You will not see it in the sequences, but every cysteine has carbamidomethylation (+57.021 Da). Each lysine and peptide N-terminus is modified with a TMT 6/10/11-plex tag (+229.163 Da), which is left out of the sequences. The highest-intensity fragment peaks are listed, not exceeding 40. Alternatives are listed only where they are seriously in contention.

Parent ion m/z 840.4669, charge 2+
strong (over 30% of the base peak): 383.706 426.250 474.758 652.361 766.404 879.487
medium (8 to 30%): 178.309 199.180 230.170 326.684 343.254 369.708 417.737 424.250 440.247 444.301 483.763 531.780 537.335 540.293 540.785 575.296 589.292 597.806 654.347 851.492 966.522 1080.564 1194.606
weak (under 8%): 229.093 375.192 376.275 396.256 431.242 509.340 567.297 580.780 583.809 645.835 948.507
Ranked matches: {"GHLDNISNNLLIGA": "very strong, 99%"}
Modified residues: only the fixed ones; Chemical formula: C70[13C]4H123N20[15N]O23; Precursor error: -0.8 ppm; Backbone bonds with an ion: 9 of 13; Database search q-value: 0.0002; Protein match: Aconitate hydratase, mitochondrial (Aco2, Q99KI0); Protein positions: 608-621; Cleavage: one end was not made by the enzyme; Order not fixed by the main ion series: G1-H2, L11-A14
Interpreted peaks:
229.093 internal NN
230.170 whole tag
396.256 a_2
424.250 b_2
474.758 b_7-H2O^2
483.763 b_7^2
509.340 a_3
531.780 b_8-H2O^2
537.335 b_3
540.785 b_8^2
589.292 b_9-NH3^2
597.806 b_9^2
645.835 b_10-NH3^2
652.361 b_4
654.347 b_10^2
766.404 b_5
851.492 a_6
879.487 b_6
948.507 b_7-H2O
966.522 b_7
1080.564 b_8
1194.606 b_9

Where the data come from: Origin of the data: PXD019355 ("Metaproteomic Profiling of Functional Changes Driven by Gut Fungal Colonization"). The origin of the sample is Mus musculus. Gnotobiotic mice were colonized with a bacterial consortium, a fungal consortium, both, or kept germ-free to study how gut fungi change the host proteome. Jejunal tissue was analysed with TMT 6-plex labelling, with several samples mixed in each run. Conditions of this sample: material: jejunal tissue. Enzyme used for proteolysis: trypsin. Spectra were recorded on Orbitrap Fusion Lumos using HCD fragmentation.